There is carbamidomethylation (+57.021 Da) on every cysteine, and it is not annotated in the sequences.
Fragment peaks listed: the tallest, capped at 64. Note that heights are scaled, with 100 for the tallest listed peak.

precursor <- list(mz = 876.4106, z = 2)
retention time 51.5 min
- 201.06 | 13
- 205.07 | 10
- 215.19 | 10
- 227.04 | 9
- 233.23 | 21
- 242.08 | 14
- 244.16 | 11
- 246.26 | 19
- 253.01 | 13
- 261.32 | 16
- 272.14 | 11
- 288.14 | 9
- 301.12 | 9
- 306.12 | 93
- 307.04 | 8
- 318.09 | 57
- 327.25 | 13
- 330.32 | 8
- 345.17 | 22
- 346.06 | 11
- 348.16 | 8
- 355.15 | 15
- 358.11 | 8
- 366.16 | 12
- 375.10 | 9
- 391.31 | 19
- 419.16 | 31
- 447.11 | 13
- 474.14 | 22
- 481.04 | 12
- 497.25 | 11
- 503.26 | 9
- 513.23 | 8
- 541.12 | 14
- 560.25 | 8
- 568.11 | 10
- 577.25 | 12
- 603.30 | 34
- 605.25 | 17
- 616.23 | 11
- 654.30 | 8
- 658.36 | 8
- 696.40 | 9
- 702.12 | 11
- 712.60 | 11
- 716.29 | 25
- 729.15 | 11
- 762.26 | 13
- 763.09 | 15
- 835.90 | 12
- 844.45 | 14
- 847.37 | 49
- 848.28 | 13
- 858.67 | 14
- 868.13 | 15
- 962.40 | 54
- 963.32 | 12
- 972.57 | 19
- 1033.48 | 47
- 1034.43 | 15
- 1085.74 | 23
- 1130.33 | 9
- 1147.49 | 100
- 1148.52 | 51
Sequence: TGM(ox)LWNADMIEEVAR, probability 99%
Molecular formula: C74H118N20O25S2
Monoisotopic mass: 1750.8018 Da
Error: +2.7 ppm
Cleavages seen: 11 of 14
Protein match: Hydroxymethylpyrimidine/phosphomethylpyrimidine kinase (thiD, O31620)
Protein positions: 78-92
Neutral mass: 1750.807 Da
Peak labels: 246.26 y2 +AR; 345.17 y3 +V; 474.14 y4 +E; 603.30 y5 +E; 716.29 y6 +I; 847.37 y7 +M; 962.40 y8 +D; 1033.48 y9 +A; 1147.49 y10 +N; 306.12 b3 +TGM(ox); 419.16 b4 +L; 605.25 b5 +W; 327.25 y3-H2O; 288.14 b3-H2O; 577.25 a5; 848.28 y7 M+1; 963.32 y8 M+1; 1034.43 y9 M+1; 1148.52 y10 M+1

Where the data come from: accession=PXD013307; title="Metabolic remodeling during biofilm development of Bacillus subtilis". In terms of species, the sample is from Bacillus subtilis subsp. subtilis NCIB 3610 = ATCC 6051 = DSM 10. Conditions of this sample: strain: NCIB 3610; material: pellicle biofilm cells; time: 32 h. Cleaved with trypsin. Ions fragmented via HCD. Expect fragment mass errors of up to 0.5 m/z.